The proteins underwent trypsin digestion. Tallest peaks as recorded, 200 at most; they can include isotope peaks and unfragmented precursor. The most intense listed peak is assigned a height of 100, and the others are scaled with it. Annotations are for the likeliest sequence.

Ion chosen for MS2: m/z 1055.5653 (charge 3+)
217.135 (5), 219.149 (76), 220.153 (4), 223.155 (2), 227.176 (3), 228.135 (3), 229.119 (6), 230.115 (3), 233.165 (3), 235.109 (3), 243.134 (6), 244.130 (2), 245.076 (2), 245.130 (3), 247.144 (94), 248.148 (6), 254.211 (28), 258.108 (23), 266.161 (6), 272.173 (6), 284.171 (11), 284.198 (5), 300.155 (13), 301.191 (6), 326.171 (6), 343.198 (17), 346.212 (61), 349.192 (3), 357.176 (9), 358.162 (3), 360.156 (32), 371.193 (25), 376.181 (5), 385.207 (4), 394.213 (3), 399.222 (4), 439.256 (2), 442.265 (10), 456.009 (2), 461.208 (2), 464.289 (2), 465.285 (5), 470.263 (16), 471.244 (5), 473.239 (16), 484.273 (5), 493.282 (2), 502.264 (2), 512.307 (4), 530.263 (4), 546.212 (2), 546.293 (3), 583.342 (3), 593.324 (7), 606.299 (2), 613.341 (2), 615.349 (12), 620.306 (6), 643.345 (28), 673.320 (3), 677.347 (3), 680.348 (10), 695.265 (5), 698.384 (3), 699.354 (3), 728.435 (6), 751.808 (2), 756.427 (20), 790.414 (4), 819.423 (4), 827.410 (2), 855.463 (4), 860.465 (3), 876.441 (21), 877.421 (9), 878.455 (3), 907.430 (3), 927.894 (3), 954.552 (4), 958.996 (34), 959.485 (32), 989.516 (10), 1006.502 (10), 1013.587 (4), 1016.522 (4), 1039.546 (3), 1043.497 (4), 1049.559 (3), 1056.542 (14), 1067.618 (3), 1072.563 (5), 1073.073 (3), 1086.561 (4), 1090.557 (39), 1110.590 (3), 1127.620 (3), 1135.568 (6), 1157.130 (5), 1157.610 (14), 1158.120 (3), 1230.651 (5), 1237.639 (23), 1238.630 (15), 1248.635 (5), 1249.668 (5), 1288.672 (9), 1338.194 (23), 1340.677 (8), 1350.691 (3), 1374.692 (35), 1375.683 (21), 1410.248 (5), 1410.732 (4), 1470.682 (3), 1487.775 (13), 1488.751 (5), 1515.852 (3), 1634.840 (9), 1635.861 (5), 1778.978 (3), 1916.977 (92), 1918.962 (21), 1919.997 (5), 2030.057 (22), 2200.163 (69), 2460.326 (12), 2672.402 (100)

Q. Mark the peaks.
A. 272.173 -> y2 +PR, 620.306 -> y5 +NAY, 819.423 -> y7 +AQ, 876.441 -> y8 +G, 989.516 -> y9 +L, 1090.557 -> y10 +T, 1237.639 -> y11 +F, 1374.692 -> y12 +H, 1487.775 -> y13 +L, 1634.840 -> y14 +F, 1916.977 -> y17 +PNA, 958.996 -> y17²⁺, 2030.057 -> y18 +L, 2200.163 -> y20 +GL, 1157.130 -> y21²⁺ +L, 2460.326 -> y22 +F, 1230.651 -> y22²⁺, 2672.402 -> y24 +PD, 1410.248 -> y25²⁺ +F, 247.144 -> b2 +VF, 346.212 -> b3 +V, 493.282 -> b4 +F, 245.130 -> y4-NH3²⁺, 1072.563 -> y10-H2O, 219.149 -> a2, 465.285 -> a4, 1049.559 -> parent-H2O³⁺, 227.176 -> int LL, 235.109 -> int AY, 284.198 -> int LGL, 343.198 -> int TLGA, 360.156 -> int FPD, 394.213 -> int FVF, 473.239 -> int PDFL, 530.263 -> int PDFLG, 643.345 -> int PDFLGL, 680.348 -> int PNAFLH, 220.153 -> a2 M+1, 248.148 -> b2 M+1

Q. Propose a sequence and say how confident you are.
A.
1. VFVFPDFLGLLPNAFLHFTLGAQNAYPR, probability 99%

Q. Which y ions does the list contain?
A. y2, y5, y7, y8, y9, y10, y11, y12, y13, y14, y17, y18, y20, y21, y22, y24 and y25.

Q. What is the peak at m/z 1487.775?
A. m/z 1487.775 represents y13, namely the last 13 residues (LHFTLGAQNAYPR), charge 1+.

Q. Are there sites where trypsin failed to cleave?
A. There are none.

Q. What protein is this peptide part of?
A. Triosephosphate isomerase (tpiA, Q9ZMN8, Helicobacter pylori), residues 37 to 64.